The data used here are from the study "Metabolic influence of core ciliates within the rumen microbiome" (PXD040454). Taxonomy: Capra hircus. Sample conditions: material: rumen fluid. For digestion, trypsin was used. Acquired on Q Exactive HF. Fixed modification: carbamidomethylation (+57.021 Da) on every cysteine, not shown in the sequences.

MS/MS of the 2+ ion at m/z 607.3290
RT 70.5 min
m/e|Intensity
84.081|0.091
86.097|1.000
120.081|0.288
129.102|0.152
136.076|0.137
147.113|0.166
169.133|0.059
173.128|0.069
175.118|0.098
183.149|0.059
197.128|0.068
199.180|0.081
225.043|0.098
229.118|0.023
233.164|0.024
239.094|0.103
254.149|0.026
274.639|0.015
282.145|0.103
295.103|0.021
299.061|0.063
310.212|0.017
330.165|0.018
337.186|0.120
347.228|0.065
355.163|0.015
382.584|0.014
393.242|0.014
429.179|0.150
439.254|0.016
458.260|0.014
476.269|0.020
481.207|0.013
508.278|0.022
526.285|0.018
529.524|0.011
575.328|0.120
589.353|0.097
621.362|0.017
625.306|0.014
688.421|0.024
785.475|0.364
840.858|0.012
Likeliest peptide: (pyro)-QGLM(ox)PVLESLK
Estimated confidence: 99%
Next best: none in contention
Mods: cyclisation to pyroglutamate on the N-terminus and oxidation on M4 | Chemical formula: C54H92N12O17S | Explained intensity: 67% | Cleavages seen: 7 of 10 | Precursor neutral mass: 1212.643 Da
Annotated peaks: 147.113 -> y1 | 347.228 -> y3 | 476.269 -> y4 | 589.353 -> y5 | 688.421 -> y6 | 785.475 -> y7 | 393.242 -> y7 2+ | 282.145 -> b3 | 429.179 -> b4 | 625.306 -> b6 | 129.102 -> y1-H2O | 458.260 -> y4-H2O | 254.149 -> a3 | 575.328 -> p-CH4SO 2+ | 169.133 -> int(PV-CO) | 197.128 -> int(PV) | 310.212 -> int(PVL) | 330.165 -> int(LES) | 439.254 -> int(PVLE) | 526.285 -> int(PVLES) | 84.081 -> immonium K-NH3 | 86.097 -> immonium L/I